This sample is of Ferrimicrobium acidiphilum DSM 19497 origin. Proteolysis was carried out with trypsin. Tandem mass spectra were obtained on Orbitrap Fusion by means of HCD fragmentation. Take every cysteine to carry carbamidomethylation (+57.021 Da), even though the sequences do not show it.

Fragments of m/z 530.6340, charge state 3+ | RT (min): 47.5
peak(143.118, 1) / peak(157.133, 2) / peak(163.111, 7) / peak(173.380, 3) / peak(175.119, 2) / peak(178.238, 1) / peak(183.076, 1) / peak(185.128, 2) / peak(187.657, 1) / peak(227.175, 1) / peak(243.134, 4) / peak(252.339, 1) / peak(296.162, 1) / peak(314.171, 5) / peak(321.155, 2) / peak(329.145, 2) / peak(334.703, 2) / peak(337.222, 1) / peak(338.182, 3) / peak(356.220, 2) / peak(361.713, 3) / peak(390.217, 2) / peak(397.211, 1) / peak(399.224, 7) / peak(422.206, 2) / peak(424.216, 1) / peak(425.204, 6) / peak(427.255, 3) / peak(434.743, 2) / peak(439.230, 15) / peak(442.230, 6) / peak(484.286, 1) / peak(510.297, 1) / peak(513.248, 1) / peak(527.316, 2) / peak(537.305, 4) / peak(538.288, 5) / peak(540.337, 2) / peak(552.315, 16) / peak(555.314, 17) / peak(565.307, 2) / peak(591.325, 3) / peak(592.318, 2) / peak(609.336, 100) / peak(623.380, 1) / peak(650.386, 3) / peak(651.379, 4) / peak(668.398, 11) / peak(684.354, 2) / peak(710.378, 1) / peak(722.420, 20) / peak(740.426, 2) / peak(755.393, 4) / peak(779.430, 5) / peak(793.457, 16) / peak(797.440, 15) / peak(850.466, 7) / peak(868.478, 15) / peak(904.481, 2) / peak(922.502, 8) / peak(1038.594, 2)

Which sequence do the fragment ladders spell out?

Taking the precursor at m/z 530.6340 with its charge of 3+, we get a neutral mass of 1588.880 Da.

y fragments, read from the C-terminus, starting with one water and one proton (19.018):
y1 175.119: +156.101 = R
y2 338.182: +163.063 = Y
y3 439.230: +101.048 = T
y4 552.315: +113.085 = L/I
y5 609.336: +57.021 = G
y6 722.420: +113.084 = L/I
y7 793.457: +71.037 = A
y8 922.502: +129.045 = maybe E
Taking the last y ion from MH+ leaves 667.39 = a stretch that the mass alone does not identify

Here is the b series, read from the N-terminus and starting from a proton (1.007):
b? 329.145: +328.138 = a stretch that the mass alone does not identify
b? 442.230: +113.085 = L/I
b? 555.314: +113.084 = L/I
b? 668.398: +113.084 = L/I
b? 797.440: +129.042 = maybe E
b? 868.478: +71.038 = A

Result: {328.138}LLL{129.042}ALGLTYR, incomplete where a mass is shown. Read L as L or I.

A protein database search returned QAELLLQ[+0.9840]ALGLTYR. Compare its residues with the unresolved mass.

Gap 328.138 -> QAE (328.138)
Gap 129.042 -> Q[+0.9840] (129.043)
Whole peptide: calculated 1588.882 Da, measured 1588.880.

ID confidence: firm
Peaks accounted for:
m/z 157.133: int(AL-CO)
m/z 175.119: y1
m/z 183.076: b2-NH3
m/z 185.128: int(AL)
m/z 227.175: int(LL)
m/z 243.134: int(EL)
m/z 296.162: int(AEL-H2O)
m/z 314.171: int(AEL)
m/z 321.155: y2-NH3
m/z 329.145: b3
m/z 338.182: y2
m/z 356.220: int(ELL)
m/z 361.713: y6 2+
m/z 422.206: y3-NH3
m/z 424.216: b4-H2O
m/z 425.204: b4-NH3
m/z 427.255: int(AELL)
m/z 439.230: y3
m/z 442.230: b4
m/z 527.316: a5
m/z 537.305: b5-H2O
m/z 538.288: b5-NH3
m/z 552.315: y4
m/z 555.314: b5
m/z 591.325: y5-H2O
m/z 609.336: y5
m/z 650.386: b6-H2O
m/z 668.398: b6
m/z 722.420: y6
m/z 779.430: b7-H2O
m/z 793.457: y7
m/z 797.440: b7
m/z 850.466: b8-H2O
m/z 868.478: b8
m/z 904.481: y8-H2O
m/z 922.502: y8